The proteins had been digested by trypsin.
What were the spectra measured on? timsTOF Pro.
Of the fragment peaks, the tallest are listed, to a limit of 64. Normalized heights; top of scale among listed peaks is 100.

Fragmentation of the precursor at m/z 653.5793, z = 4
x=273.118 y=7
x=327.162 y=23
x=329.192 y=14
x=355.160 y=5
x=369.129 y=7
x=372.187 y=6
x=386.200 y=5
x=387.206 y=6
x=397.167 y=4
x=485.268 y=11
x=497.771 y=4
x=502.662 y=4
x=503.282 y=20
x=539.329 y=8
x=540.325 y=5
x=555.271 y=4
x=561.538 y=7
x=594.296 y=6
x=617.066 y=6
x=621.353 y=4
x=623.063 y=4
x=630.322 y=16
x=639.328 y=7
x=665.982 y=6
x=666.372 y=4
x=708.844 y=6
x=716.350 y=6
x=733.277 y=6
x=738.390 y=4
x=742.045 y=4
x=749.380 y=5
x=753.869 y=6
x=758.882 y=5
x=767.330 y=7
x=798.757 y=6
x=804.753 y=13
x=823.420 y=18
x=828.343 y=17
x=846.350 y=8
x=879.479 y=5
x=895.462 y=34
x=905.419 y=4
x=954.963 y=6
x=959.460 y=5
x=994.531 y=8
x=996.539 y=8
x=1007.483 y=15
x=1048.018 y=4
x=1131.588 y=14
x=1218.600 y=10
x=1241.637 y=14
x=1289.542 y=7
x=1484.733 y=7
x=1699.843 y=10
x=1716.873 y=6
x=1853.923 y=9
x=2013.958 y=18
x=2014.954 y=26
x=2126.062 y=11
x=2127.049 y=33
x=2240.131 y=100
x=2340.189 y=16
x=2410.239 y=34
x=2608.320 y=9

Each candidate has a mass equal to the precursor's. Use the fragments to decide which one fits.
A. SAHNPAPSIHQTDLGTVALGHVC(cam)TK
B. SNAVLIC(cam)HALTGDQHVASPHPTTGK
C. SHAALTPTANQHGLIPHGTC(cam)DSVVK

Choice B (SNAVLIC(cam)HALTGDQHVASPHPTTGK). The matched b and y ions number 0 for A, 17 for B and 0 for C.

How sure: 99%
Interpreted peaks:
m/z 2240.131: y(21)
m/z 2410.239: y(23)
m/z 2127.049: y(20)
m/z 2014.954: y(19) isotope
m/z 503.282: y(5)
m/z 2013.958: y(19)
m/z 823.420: y(16)(2+)
m/z 630.322: y(12)(2+)
m/z 1007.483: y(19)(2+)
m/z 1241.637: y(12)-H2O
m/z 1131.588: y(11)
m/z 485.268: b(5)
m/z 1699.843: b(16)-NH3
m/z 1853.923: y(18)
m/z 994.531: y(10)
m/z 273.118: b(3)
m/z 372.187: b(4)
m/z 387.206: internal LIC(cam)
m/z 1716.873: b(16)
m/z 716.350: y(14)(2+)
m/z 355.160: b(4)-NH3
m/z 497.771: y(10)(2+)